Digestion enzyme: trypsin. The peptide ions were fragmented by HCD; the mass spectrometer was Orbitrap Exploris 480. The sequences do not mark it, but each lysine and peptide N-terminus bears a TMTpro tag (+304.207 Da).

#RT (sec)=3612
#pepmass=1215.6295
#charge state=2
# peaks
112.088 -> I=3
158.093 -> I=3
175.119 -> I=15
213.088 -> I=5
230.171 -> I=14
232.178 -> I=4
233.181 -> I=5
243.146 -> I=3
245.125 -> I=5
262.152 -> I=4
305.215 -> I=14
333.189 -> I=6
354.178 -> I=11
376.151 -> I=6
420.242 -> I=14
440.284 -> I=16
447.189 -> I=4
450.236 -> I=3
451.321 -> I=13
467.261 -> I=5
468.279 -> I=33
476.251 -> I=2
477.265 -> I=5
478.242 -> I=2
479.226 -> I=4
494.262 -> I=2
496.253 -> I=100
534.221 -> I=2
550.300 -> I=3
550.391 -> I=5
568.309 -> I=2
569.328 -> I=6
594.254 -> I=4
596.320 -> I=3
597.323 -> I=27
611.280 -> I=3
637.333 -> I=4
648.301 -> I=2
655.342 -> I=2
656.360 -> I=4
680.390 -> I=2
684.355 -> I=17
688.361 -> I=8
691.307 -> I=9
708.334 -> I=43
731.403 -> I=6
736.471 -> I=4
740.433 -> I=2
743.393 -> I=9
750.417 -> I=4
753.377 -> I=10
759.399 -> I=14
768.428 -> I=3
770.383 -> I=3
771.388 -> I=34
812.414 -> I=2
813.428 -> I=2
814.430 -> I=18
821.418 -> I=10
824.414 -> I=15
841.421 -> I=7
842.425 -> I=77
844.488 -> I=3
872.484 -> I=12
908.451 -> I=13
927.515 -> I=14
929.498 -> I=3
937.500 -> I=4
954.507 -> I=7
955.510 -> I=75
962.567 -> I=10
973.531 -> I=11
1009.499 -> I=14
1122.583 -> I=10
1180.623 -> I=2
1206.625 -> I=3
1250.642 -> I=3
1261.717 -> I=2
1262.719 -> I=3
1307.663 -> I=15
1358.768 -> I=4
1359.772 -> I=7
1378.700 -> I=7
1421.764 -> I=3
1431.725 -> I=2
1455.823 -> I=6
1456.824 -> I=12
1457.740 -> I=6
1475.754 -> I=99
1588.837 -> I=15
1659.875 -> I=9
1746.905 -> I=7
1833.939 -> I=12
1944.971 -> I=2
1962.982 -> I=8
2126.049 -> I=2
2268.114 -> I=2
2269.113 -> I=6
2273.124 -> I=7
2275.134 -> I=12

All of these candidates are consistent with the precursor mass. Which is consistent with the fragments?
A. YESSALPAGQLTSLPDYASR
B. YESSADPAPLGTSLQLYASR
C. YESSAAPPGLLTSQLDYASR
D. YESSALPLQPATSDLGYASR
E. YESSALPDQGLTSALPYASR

Answer A: YESSALPAGQLTSLPDYASR.

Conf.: near certain, 99%
Labelled peaks: 112.088 -> immonium R-NH3 | 158.093 -> y1-NH3 | 175.119 -> y1 | 213.088 -> int(PD) | 245.125 -> y2-NH3 | 262.152 -> y2 | 305.215 -> intact tag | 333.189 -> y3 | 354.178 -> int(PAGQ) | 376.151 -> int(PDY) | 440.284 -> a1 | 447.189 -> int(PDYA) | 467.261 -> int(PAGQL) | 468.279 -> b1 | 478.242 -> y4-H2O | 479.226 -> y4-NH3 | 496.253 -> y4 | 534.221 -> int(PDYAS) | 568.309 -> int(PAGQLT) | 569.328 -> a2 | 594.254 -> y5-NH3 | 597.323 -> b2 | 611.280 -> y5 | 656.360 -> a3 | 684.355 -> b3 | 691.307 -> y6-NH3 | 708.334 -> y6 | 743.393 -> a4 | 753.377 -> b4-H2O | 771.388 -> b4 | 814.430 -> a5 | 821.418 -> y7 | 824.414 -> b5-H2O | 842.425 -> b5 | 908.451 -> y8 | 927.515 -> a6 | 937.500 -> b6-H2O | 955.510 -> b6 | 1009.499 -> y9 | 1122.583 -> y10 | 1180.623 -> b9 | 1206.625 -> parent-H2O++ | 1250.642 -> y11 | 1307.663 -> y12 | 1378.700 -> y13 | 1421.764 -> b11 | 1457.740 -> y14-H2O | 1475.754 -> y14 | 1588.837 -> y15 | 1659.875 -> y16 | 1746.905 -> y17 | 1833.939 -> y18 | 1944.971 -> y19-H2O | 1962.982 -> y19